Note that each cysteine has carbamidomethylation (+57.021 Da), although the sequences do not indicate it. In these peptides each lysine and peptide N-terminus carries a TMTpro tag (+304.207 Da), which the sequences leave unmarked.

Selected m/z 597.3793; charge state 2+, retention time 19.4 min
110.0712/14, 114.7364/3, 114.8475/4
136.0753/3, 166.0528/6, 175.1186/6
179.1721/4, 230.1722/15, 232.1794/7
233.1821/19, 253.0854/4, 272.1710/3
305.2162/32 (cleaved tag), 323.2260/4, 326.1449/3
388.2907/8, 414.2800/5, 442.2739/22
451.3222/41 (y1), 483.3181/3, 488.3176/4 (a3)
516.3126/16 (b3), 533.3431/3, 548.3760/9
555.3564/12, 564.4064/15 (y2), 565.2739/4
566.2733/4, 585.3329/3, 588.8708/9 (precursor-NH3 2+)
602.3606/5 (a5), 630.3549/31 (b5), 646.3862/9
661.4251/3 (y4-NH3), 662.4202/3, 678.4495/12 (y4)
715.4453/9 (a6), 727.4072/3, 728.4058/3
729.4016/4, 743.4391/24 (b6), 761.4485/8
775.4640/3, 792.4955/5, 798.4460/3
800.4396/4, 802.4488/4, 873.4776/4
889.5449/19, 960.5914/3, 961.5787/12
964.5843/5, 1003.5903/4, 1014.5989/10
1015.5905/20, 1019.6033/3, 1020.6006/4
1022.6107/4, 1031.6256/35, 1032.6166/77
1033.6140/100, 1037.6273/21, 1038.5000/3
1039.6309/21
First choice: GGPGGLK (moderate, 65%); anything else (very low, 35%)
Measured neutral mass: 1192.744 Da

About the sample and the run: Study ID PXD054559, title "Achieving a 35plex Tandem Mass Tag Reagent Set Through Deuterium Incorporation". Taxonomy: Homo sapiens. Sample details: material: cells. enzyme=trypsin. Fragmentation: HCD.